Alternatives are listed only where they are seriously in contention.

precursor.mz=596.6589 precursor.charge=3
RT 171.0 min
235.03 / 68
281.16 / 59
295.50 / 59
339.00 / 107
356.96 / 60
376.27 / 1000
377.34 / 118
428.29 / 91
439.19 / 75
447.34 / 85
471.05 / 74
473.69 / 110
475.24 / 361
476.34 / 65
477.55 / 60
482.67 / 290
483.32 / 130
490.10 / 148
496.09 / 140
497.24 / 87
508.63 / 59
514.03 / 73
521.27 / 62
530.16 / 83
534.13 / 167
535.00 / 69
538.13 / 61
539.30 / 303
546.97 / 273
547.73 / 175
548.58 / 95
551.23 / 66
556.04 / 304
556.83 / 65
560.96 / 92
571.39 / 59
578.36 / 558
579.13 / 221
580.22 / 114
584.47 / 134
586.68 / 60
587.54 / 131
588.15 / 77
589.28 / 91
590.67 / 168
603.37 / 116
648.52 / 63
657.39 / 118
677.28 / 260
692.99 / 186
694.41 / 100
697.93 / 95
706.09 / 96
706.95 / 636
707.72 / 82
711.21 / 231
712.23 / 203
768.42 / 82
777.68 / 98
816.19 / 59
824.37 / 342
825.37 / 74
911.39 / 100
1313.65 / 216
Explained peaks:
ion	m/z
b_2	235.03
y_1	376.27
y_1 isotope	377.34
y_6++	439.19
b_8-H2O++	447.34
y_7-H2O++	473.69
y_2	475.24
y_2 isotope	476.34
y_7++	482.67
y_8++	539.30
b_10++	556.04
b_12-H2O++	648.52
b_12++	657.39
y_4	677.28
b_13-H2O++	697.93
b_13++	706.95
b_6	711.21
y_12-H2O++	768.42
y_12++	777.68
b_7	824.37
b_7 isotope	825.37
b_8	911.39
b_12	1313.65
Sequence: SFFSEIISSISDVK[+229.1629] [confident, 99%]
Modifications: a TMT 6/10/11-plex tag on K14
Chemical formula: C79[13C]4H131N16[15N]O26
Calculated monoisotopic mass: 1786.9556 Da
Cleavages seen: 7 of 13
Neutral mass: 1786.955 Da
Order taken from the database: S1-F2, F3-I6, S9-I10, S11-D12

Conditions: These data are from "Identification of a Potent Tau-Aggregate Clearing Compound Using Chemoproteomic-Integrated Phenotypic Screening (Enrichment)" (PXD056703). The sample derives from Homo sapiens. Sample conditions: strain: SH-SY5Y; material: cell lysate; extract: streptavidin enrichment of probe-labelled proteins. The protease used was trypsin. Recorded with CID fragmentation (instrument: Orbitrap Fusion Lumos). Fragment tolerance: 0.5 m/z.